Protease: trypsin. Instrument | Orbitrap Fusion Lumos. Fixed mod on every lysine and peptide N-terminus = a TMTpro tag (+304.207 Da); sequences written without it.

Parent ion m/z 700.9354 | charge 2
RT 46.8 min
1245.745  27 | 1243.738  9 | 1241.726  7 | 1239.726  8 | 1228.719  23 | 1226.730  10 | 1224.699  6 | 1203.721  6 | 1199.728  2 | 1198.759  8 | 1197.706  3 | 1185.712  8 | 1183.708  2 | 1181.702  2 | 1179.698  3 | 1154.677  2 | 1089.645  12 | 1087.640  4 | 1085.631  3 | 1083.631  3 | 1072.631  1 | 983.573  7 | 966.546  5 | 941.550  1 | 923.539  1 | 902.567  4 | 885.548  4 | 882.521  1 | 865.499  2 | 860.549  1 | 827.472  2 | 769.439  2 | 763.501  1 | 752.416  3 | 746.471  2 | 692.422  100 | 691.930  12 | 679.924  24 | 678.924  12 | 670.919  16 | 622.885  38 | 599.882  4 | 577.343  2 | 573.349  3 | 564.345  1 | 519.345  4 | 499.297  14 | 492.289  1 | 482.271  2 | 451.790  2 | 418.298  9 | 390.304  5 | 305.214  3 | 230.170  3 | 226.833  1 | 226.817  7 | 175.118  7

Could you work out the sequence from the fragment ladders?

The neutral mass calculated from the precursor m/z 700.9354 and charge 2+ is 1399.856 Da.

y-ion ladder, read starting at the C-terminus, from H2O plus a proton (19.018):
y1 175.118: +156.100 = R
y(n) 499.297: +324.179 = unidentified residues
y(n) 769.439: +270.142 = a gap consistent with N + R
y(n) 882.521: +113.082 = L/I
y(n) 983.573: +101.052 = T
From the final y ion to the full peptide (MH+): 417.29 = L/I with the terminal +304.21

Beginning at a proton (1.007), read the b ions from the N-terminus:
b1 418.298: +417.291 = L/I with the terminal +304.21
b2 519.345: +101.047 = T
b4 746.471: +227.126 = a gap consistent with A + R, or L/I + N, or Q + V
b5 902.567: +156.096 = R

From b 746.471, y 769.439 and the neutral mass: 114.04 = N

That gives LTLNR[gap 324.179]R; these steps do not settle the rest. Read L as L or I.

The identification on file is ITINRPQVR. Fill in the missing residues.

PQV accounts for the 324.179 gap (calc. 324.180).
Peptide mass: 1399.858 Da (calculated).

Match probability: 0.99
Annotated peaks:
- y1, 175.118
- whole tag, 305.214
- a1, 390.304
- b1, 418.298
- b5^2, 451.790
- y4-17, 482.271
- y8^2, 492.289
- y4, 499.297
- b2, 519.345
- b7^2, 564.345
- precursor-18^2, 691.930
- precursor-17^2, 692.422
- b4, 746.471
- y6-17, 752.416
- y6, 769.439
- y7-17, 865.499
- y7, 882.521
- b5-17, 885.548
- b5, 902.567
- y8-17, 966.546
- y8, 983.573